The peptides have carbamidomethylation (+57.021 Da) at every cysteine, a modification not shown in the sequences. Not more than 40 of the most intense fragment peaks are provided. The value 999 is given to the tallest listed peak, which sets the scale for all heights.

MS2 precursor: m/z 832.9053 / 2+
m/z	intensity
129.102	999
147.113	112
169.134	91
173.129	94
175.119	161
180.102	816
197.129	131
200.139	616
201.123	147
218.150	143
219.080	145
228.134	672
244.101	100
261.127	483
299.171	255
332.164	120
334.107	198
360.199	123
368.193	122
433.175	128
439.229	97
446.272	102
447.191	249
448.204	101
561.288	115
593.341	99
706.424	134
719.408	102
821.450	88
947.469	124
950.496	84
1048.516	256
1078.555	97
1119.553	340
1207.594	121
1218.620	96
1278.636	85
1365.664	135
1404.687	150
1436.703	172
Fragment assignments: y1 +K (147.113), y2 +A (218.150), y4 +DD (448.204), y5 +L (561.288), y9 (947.469), y10 +T (1048.516), y11 +A (1119.553), y12 +V (1218.620), y14 +AD (1404.687), b2 +IM[Oxidation] (261.127), b3 +A (332.164), b4 +D (447.191), y1-H2O (129.102), y2-H2O (200.139), y2-NH3 (201.123), b2-CH4SO (197.129), internal M[Oxidation]AD (334.107), internal M[Oxidation]ADV (433.175)
Rank 1: IM[Oxidation]ADVATLGSELDDAK
Conf.: 99%
Elemental formula: C69H117N17O28S | Calculated mass: 1663.7975 Da | Mass error: -0.9 ppm | Cleavages seen: 10 of 15 | From protein: Serine--tRNA ligase (serS, B6ENN5) | Residues: 73-88 | Organism: Aliivibrio salmonicida | Neutral mass: 1663.796 Da | Residues the ladder does not order: I1-M2, L8-E11

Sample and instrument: Species: Aliivibrio salmonicida LFI1238. enzyme=trypsin. Instrument and fragmentation method: Q Exactive, HCD.